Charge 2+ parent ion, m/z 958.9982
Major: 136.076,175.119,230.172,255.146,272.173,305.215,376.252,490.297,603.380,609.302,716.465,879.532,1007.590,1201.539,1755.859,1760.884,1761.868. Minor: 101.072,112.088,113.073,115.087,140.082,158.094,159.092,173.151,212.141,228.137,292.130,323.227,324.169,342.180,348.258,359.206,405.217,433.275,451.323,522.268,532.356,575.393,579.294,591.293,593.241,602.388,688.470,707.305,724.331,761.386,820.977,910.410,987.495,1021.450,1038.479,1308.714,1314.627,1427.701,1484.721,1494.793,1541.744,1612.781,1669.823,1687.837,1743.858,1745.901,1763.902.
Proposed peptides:
#1 [+304.2071]-AGGLIYQWDSYSPR (high)
Mods: a TMTpro tag on the N-terminus
Molecular formula: C82[13C]7H130N20[15N]2O25
Precursor error: +3.4 ppm
Intensity explained: 72%
From protein: Trafficking protein particle complex subunit 4 (Trappc4, Q9ES56)
Protein's organism: Mus musculus
Observed mass: 1915.982 Da
Residues the ladder does not order: none
Labelled peaks: 101.07: imm. Q, 112.09: imm. R-NH3, 136.08: imm. Y, 158.09: y(1)-NH3, 159.09: imm. W, 175.12: y(1), 228.14: int(GGL), 255.15: y(2)-NH3, 272.17: y(2), 292.13: int(YQ), 305.22: cleaved tag, 342.18: y(3)-NH3, 348.26: a(1), 359.21: y(3), 376.25: b(1), 405.22: int(IYQ), 433.28: b(2), 490.30: b(3), 522.27: y(4), 591.29: y(5)-H2O, 593.24: int(YQWD), 603.38: b(4), 609.30: y(5), 688.47: a(5), 707.31: y(6)-NH3, 716.47: b(5), 724.33: y(6), 879.53: b(6), 910.41: y(7), 1007.59: b(7), 1021.45: y(8)-NH3, 1038.48: y(8), 1201.54: y(9), 1314.63: y(10), 1427.70: y(11), 1484.72: y(12), 1541.74: y(13)

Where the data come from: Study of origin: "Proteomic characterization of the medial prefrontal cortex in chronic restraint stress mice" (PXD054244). The sample derives from Mus musculus. Recorded for this sample: material: medial prefrontal cortex. Peptides were produced with trypsin as the protease. The mass spectrometer used for acquisition was Orbitrap Fusion Lumos.